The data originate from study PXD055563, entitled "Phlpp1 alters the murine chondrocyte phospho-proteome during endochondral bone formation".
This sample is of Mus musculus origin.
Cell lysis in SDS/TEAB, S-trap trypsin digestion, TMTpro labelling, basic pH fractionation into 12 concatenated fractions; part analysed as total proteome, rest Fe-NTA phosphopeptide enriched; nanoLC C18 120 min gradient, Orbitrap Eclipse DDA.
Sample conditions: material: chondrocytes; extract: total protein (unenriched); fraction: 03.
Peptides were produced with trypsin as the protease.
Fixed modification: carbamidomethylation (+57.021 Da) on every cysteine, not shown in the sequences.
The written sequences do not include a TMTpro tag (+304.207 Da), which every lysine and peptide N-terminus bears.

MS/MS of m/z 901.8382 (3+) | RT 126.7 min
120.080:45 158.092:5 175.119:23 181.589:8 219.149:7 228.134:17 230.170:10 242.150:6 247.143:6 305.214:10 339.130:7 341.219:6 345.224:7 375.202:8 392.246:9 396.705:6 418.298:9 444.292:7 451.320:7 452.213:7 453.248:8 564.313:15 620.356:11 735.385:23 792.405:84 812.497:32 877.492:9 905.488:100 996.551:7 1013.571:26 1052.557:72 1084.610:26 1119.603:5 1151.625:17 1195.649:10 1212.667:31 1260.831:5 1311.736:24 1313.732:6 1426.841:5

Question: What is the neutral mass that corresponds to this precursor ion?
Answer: Mass (neutral) 2702.493 Da, computed as (m/z − 1.00728) × 3.

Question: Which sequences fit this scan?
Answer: SIDN(+0.98)GIFVQLVQANSPASLVGLR
Estimated confidence: very high

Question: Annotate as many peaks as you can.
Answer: {"immonium F": 120.080, "y1-NH3": 158.092, "y1": 175.119, "internal-FV-CO": 219.149, "internal-VQ": 228.134, "internal-QL": 242.150, "internal-FV": 247.143, "cleaved tag": 305.214, "internal-VQL": 341.219, "y3": 345.224, "internal-FVQ": 375.202, "b1": 392.246, "y4": 444.292, "b3": 620.356, "b4": 735.385, "b5": 792.405, "y8": 812.497, "a6": 877.492, "b6": 905.488, "y10-NH3": 996.551, "y10": 1013.571, "b7": 1052.557, "y11": 1084.610, "b8": 1151.625, "y12-NH3": 1195.649, "y12": 1212.667, "y13": 1311.736}

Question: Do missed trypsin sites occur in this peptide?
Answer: No.

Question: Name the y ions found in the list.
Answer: y1, y3, y4, y8, y10, y11, y12 and y13.

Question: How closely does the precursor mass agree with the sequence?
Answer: Theoretical m/z 901.8382; mass error 0.0 ppm.